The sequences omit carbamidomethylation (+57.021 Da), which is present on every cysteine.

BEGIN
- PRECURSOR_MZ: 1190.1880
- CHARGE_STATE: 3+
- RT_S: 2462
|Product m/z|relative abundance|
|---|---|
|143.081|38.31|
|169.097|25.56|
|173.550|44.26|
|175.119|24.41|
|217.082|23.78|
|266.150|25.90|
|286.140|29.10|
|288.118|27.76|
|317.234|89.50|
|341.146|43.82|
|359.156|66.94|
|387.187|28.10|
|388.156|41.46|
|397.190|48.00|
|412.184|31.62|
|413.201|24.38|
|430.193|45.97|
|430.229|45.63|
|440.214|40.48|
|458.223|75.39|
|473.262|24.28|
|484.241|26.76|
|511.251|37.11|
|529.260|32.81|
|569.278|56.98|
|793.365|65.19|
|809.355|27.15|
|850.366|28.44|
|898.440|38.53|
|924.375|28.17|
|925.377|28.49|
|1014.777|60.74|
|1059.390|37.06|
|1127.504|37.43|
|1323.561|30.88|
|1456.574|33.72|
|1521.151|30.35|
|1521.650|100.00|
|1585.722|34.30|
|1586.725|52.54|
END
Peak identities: 143.08 b2; 175.12 y1; 266.15 int. APP; 286.14 int. DVA; 288.12 int. ATD; 341.15 b4-H2O; 359.16 b4; 387.19 int. ATDV; 397.19 int. PPAM; 430.19 int. NDVT; 430.23 a5; 440.21 b5-H2O; 458.22 b5; 511.25 b6-H2O; 529.26 b6; 569.28 y4; 793.37 y13++; 898.44 y7; 1127.50 y9; 1585.72 y13; 1586.73 y13 isotope
Proposed sequence: AATDVAPPAMPEADDWETDPDFVNDVTEHEQR
Posterior probability: 90%
Calculated mass: 3567.5372 Da
Backbone bonds with an ion: 9 of 31
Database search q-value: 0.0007
Residues whose order the peaks leave open: T3-D4, P7-D19, P20-V23, N24-D25, V26-E28, H29-Q31

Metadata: The enzyme used for digestion was trypsin. Run on Orbitrap Fusion.